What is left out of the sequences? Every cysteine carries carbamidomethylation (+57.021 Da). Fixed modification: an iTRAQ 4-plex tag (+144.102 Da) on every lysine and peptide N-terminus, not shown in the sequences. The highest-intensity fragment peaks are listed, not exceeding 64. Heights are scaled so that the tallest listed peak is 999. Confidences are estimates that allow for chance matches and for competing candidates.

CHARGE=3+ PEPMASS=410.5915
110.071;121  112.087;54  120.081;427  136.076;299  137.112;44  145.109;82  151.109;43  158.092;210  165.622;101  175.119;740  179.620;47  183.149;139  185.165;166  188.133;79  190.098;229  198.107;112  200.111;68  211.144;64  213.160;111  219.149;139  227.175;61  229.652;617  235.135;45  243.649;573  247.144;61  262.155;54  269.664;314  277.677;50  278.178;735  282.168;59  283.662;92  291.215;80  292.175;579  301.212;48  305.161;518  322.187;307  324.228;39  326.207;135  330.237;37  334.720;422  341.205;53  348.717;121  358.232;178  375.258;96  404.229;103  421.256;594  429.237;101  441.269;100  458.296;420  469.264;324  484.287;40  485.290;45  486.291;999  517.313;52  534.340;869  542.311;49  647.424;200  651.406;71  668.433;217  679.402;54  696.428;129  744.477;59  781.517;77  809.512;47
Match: RGQPLLVFR (confidence 99%)
Formula: C54[13C]3H96N17[15N]O12; Error: +0.0 ppm; Protein: D-3-phosphoglycerate dehydrogenase (Phgdh, Q61753); Species: Mus musculus; Precursor neutral mass: 1228.753 Da; Order taken from the database: none
Explained peaks:
175.119,y1
322.187,y2
421.256,y3
534.340,y4
647.424,y5
744.477,y6
301.212,b1
151.109,b1(2+)
358.232,b2
179.620,b2(2+)
486.291,b3
243.649,b3(2+)
292.175,b4(2+)
696.428,b5
348.717,b5(2+)
809.512,b6
158.092,y1-NH3
305.161,y2-NH3
404.229,y3-NH3
517.313,y4-NH3
341.205,b2-NH3
469.264,b3-NH3
235.135,b3-NH3(2+)
283.662,b4-NH3(2+)
679.402,b5-NH3
330.237,a2
458.296,a3
668.433,a5
781.517,a6
183.149,internal-PL-CO
185.165,internal-LV-CO
211.144,internal-PL
213.160,internal-LV
219.149,internal-VF-CO
227.175,internal-LL
247.144,internal-VF
324.228,internal-PLL
112.087,immonium R-NH3
120.081,immonium F
145.109,tag ion

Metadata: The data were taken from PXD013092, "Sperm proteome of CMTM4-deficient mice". Sample origin: Mus musculus. Enzyme used for proteolysis: trypsin. Data acquired on Q Exactive.